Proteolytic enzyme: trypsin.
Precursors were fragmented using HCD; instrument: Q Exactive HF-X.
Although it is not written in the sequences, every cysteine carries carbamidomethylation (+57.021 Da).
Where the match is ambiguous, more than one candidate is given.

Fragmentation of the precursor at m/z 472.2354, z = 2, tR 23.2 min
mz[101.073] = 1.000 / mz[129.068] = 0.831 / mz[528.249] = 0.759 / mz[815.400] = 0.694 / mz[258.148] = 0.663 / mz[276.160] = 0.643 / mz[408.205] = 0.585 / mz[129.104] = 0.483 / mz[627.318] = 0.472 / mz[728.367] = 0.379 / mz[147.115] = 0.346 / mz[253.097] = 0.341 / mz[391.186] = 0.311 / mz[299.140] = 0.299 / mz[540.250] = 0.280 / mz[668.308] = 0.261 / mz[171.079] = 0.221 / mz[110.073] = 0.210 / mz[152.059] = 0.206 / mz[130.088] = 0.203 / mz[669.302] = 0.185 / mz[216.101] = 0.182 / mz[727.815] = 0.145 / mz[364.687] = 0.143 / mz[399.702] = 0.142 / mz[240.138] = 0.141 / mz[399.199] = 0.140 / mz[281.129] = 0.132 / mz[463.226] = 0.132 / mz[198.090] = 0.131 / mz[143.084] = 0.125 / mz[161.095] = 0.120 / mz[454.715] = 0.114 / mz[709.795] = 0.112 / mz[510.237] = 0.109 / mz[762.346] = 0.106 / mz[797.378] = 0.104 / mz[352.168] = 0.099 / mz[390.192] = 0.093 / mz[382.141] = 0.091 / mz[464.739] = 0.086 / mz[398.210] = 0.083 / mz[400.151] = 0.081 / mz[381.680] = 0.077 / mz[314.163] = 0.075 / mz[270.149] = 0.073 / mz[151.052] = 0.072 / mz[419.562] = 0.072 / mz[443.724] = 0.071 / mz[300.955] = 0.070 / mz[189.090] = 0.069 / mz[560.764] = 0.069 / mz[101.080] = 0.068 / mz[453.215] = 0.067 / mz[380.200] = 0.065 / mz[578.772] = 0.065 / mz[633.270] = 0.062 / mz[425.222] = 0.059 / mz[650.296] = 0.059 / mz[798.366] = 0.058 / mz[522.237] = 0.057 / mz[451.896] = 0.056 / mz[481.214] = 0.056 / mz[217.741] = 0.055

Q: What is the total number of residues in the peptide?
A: 9 residues in total.

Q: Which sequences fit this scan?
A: GASTVHDEK
Posterior probability: 99%

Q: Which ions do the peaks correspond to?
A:
ion	m/z
y1 +K	147.115
y2 +E	276.160
y3 +D	391.186
y4 +H	528.249
y5 +V	627.318
y5^2	314.163
y6 +T	728.367
y6^2	364.687
y7 +S	815.400
y7^2	408.205
y8^2 +A	443.724
b2 +GA	129.068
b3 +S	216.101
b7	668.308
y1-H2O	129.104
y1-NH3	130.088
y2-H2O	258.148
y4-H2O	510.237
y7-NH3	798.366
y7-H2O^2	399.199
b3-H2O	198.090
b4-H2O	299.140
b5-H2O	398.210
b7-H2O	650.296
a2	101.073
p-H2O^2	463.226
internal-ST-CO	161.095
internal-ST-H2O	171.079
internal-ST	189.090
internal-HD	253.097
internal-VHD	352.168
internal-HDE	382.141
internal-STVH	425.222
internal-TVHD	453.215
internal-VHDE	481.214
imm H	110.073
y7-H2O^2 isotope	399.702

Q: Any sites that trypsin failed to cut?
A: No site was missed.